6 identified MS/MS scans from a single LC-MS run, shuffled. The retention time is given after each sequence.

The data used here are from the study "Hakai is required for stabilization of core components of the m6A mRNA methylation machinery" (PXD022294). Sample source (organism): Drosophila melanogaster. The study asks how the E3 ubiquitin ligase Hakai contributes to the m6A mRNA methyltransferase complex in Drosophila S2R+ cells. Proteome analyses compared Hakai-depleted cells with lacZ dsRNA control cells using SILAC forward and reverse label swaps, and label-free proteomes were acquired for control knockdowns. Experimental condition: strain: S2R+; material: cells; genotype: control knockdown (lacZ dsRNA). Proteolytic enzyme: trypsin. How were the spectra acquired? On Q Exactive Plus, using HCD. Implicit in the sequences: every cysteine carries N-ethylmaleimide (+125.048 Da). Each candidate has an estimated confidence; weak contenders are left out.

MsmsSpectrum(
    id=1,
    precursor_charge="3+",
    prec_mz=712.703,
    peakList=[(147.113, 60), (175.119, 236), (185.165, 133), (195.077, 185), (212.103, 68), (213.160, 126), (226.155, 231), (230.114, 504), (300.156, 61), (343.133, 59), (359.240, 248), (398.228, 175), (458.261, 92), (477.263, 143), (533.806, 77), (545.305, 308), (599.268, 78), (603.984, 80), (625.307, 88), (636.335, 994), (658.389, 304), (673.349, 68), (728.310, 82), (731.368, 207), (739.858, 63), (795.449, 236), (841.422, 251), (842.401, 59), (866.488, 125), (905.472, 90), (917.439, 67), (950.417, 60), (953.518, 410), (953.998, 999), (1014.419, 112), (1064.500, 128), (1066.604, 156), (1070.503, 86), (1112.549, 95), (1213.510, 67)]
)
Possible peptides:
- TQPKEEDELISAHIADAIR | very strong
What each peak is: y1+ at 175.119 | b2-H2O+ at 212.103 | PK internal at 226.155 | b2+ at 230.114 | IAD internal at 300.156 | y3+ at 359.240 | y7++ at 398.228 | y9++ at 477.263 | y10++ at 533.806 | y5+ at 545.305 | PKEED internal at 599.268 | y16+++ at 603.984 | y17+++ at 636.335 | y6+ at 658.389 | PKEEDE internal at 728.310 | b13++ at 739.858 | y7+ at 795.449 | y15++ at 841.422 | y8+ at 866.488 | y16++ at 905.472 | y9+ at 953.518 | y17++ at 953.998 | y10+ at 1066.604 | b9+ at 1070.503
tR = 134.9 min

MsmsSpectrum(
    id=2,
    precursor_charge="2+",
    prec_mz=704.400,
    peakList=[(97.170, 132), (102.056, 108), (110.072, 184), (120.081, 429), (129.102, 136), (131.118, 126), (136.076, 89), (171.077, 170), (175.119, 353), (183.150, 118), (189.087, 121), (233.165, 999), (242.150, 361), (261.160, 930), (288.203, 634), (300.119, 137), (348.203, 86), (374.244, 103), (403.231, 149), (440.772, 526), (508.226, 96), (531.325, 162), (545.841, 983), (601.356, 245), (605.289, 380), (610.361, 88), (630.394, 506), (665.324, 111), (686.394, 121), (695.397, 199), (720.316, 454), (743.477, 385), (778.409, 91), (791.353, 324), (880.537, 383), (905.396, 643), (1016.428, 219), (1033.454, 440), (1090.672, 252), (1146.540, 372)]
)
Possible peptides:
- STEPIHIVSVAVR | very strong
What each peak is: immonium E at 102.056 | immonium H at 110.072 | b2-H2O+ at 171.077 | y1+ at 175.119 | b2+ at 189.087 | b3-H2O+ at 300.119 | PIH internal at 348.203 | y8++ at 440.772 | y5+ at 531.325 | y10++ at 545.841 | y11-H2O++ at 601.356 | y11++ at 610.361 | y6+ at 630.394 | b6+ at 665.324 | parent-H2O++ at 695.397 | y7+ at 743.477 | b7+ at 778.409 | y8+ at 880.537 | y10+ at 1090.672
tR = 115.8 min

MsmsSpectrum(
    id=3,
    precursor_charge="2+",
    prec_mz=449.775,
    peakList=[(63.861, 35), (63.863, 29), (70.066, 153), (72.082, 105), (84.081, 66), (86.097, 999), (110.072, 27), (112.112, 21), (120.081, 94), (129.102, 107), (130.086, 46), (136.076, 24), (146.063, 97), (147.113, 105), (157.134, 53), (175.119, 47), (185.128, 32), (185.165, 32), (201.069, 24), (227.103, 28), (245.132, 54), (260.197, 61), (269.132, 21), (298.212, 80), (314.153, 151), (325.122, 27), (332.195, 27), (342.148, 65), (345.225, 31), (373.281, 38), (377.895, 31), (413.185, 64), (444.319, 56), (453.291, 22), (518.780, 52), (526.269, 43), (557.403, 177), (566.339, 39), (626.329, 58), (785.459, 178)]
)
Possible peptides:
- LCLALLK | very strong
What each peak is: immonium K-NH3 at 84.081 | immonium L/I at 86.097 | y1-H2O+ at 129.102 | y1-NH3+ at 130.086 | y1+ at 147.113 | LA-CO internal at 157.134 | LA internal at 185.128 | y2+ at 260.197 | LAL internal at 298.212 | a2+ at 314.153 | b2+ at 342.148 | y3+ at 373.281 | CLA internal at 413.185 | y4+ at 444.319 | b4+ at 526.269 | y5+ at 557.403 | y6+ at 785.459
tR = 165.9 min

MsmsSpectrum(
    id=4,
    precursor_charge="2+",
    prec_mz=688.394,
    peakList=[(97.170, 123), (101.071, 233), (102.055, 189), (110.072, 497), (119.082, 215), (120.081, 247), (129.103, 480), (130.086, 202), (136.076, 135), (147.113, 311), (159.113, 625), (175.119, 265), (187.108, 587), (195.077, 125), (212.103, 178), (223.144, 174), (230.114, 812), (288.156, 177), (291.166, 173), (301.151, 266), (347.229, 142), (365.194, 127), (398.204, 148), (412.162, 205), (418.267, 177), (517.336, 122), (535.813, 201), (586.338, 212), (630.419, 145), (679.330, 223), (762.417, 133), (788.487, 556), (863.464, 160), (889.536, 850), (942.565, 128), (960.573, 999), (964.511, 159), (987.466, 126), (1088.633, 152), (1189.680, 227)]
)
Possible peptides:
- SVTQATGTLVATVK | very strong
What each peak is: immonium Q at 101.071 | y1-H2O+ at 129.103 | y1-NH3+ at 130.086 | y1+ at 147.113 | a2+ at 159.113 | b2+ at 187.108 | TQ-H2O internal at 212.103 | TQ internal at 230.114 | b3+ at 288.156 | TQA internal at 301.151 | y3+ at 347.229 | b4-H2O+ at 398.204 | y4+ at 418.267 | y5+ at 517.336 | y11-H2O++ at 535.813 | y12-H2O++ at 586.338 | y6+ at 630.419 | y8+ at 788.487 | y9+ at 889.536 | y10-H2O+ at 942.565 | y10+ at 960.573 | y11+ at 1088.633 | y12+ at 1189.680
tR = 108.1 min

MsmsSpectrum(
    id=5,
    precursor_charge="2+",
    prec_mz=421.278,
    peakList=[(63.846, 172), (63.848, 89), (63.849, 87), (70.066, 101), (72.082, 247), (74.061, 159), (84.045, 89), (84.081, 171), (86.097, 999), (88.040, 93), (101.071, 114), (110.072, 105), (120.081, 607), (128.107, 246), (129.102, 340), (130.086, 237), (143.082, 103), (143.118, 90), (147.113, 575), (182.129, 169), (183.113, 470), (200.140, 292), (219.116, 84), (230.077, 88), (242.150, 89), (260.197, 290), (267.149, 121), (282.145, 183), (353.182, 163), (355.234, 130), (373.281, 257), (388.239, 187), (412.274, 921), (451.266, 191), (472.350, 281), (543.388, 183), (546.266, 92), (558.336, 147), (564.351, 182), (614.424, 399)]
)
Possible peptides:
- QVAAVLLK | very strong
What each peak is: immonium V at 72.082 | immonium Q-NH3 at 84.045 | immonium K-NH3 at 84.081 | immonium L/I at 86.097 | a1+ at 101.071 | y1-H2O+ at 129.102 | y1-NH3+ at 130.086 | AA internal at 143.082 | y1+ at 147.113 | a2+ at 200.140 | VAA internal at 242.150 | y2+ at 260.197 | b3-NH3+ at 282.145 | b4-NH3+ at 353.182 | AAVL internal at 355.234 | y3+ at 373.281 | parent-H2O++ at 412.274 | b5-H2O+ at 451.266 | y4+ at 472.350 | y5+ at 543.388 | b6-H2O+ at 564.351 | y6+ at 614.424
tR = 93.9 min

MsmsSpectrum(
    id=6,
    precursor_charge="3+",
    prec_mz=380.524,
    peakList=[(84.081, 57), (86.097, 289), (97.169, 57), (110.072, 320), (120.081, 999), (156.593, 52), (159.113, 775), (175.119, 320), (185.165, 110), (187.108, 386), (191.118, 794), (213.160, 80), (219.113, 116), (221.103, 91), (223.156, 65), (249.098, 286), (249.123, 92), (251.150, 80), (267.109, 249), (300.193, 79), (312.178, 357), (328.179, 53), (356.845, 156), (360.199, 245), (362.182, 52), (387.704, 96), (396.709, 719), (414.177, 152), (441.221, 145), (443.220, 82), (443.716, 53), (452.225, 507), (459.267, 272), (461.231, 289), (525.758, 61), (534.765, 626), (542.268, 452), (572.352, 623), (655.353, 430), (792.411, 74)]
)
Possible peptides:
- AFEHLTEHR | very strong
What each peak is: immonium L/I at 86.097 | immonium H at 110.072 | immonium F at 120.081 | y2++ at 156.593 | y1+ at 175.119 | a2+ at 191.118 | b2+ at 219.113 | HL-CO internal at 223.156 | EH-H2O internal at 249.098 | HL internal at 251.150 | EH internal at 267.109 | y2+ at 312.178 | y5++ at 328.179 | y8+++ at 356.845 | y6-H2O++ at 387.704 | y6++ at 396.709 | FEH internal at 414.177 | y3+ at 441.221 | y7-H2O++ at 452.225 | y7++ at 461.231 | y8-H2O++ at 525.758 | y8++ at 534.765 | y4+ at 542.268 | y5+ at 655.353 | y6+ at 792.411
tR = 41.0 min